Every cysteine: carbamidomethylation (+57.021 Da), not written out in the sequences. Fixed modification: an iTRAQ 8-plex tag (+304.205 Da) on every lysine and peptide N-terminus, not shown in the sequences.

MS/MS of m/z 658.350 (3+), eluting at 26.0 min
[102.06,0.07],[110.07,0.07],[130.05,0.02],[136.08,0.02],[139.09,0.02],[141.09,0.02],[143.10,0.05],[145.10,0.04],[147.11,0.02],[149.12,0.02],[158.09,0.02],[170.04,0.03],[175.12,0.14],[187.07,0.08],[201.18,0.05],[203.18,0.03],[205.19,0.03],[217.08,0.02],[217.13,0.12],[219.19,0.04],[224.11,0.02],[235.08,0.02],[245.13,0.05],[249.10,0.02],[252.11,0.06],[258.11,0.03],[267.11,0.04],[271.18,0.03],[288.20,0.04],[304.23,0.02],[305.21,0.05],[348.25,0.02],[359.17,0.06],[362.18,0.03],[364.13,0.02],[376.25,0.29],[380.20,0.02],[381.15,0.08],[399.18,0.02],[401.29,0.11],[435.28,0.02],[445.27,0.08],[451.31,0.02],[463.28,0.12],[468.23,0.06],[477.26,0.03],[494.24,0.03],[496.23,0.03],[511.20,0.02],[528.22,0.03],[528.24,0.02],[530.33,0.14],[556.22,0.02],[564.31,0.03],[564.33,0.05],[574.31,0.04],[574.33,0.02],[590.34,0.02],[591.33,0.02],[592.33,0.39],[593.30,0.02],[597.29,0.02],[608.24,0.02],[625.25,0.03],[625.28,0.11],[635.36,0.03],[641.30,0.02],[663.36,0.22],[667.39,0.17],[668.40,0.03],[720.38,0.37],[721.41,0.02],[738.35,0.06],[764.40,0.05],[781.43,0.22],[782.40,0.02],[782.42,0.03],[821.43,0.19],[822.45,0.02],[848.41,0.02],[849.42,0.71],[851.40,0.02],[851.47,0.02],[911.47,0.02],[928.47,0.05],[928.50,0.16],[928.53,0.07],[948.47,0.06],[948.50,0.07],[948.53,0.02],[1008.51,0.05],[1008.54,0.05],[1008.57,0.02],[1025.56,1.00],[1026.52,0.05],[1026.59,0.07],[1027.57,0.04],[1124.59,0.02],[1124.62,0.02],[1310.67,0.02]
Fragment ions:
| m/z | ion |
|---|---|
| 1025.56 | y8 |
| 849.42 | b6 |
| 592.33 | b3 |
| 720.38 | b5 |
| 376.25 | b1 |
| 781.43 | y6 |
| 663.36 | b4 |
| 821.43 | a6 |
| 667.39 | y5 |
| 928.50 | y7 |
| 175.12 | y1 |
| 530.33 | y4 |
| 463.28 | b2 |
| 217.13 | int PF-CO |
| 401.29 | y3 |
| 381.15 | int NHE |
| 187.07 | int GE |
| 445.27 | b2-H2O |
| 110.07 | Imm-H |
| 948.50 | b7 |
| 102.06 | Imm-E |
| 359.17 | int PFN |
| 252.11 | int NH |
| 245.13 | int PF |
| 764.40 | y6-NH3 |
| 564.33 | a3 |
| 1008.51 | y8-NH3 |
| 288.20 | y2 |
| 267.11 | int HE |
| 574.31 | b3-H2O |
| 496.23 | int PFNH |
| 258.11 | int EAG |
| 528.22 | int FNHE |
| 362.18 | int HEI-H2O |
| 494.24 | int NHEI |
| 271.18 | y2-NH3 |
| 1124.62 | y9 |
| 435.28 | a2 |
| 380.20 | int HEI |
| 224.11 | int NH-CO |
| 348.25 | a1 |
| 911.47 | y7-NH3 |
| 399.18 | int FNH |
| 158.09 | y1-NH3 |
| 217.08 | int SE |
| 1310.67 | y11 |
| 249.10 | int HE-H2O |
Putative peptide: ASEAGEVPFNHEILR (99%)
Modifications: only the fixed ones | Formula: C80[13C]7H137N24[15N]O27 | Monoisotopic mass: 1972.0321 Da | Explained intensity: 77% | Cleavages seen: 14 of 14 | From protein: COP9 signalosome complex subunit 6 (COPS6, A0ABI7W8N2) | Location: 244-258 | Organism: Felis catus | Order not shown by the fragments: none

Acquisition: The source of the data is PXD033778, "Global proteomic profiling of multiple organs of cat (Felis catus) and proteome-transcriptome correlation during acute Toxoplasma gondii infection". The sample derives from Felis catus. Experimental condition: time: 7 days post-infection. The digest was prepared with trypsin. The mass spectrometer used for acquisition was TripleTOF 5600.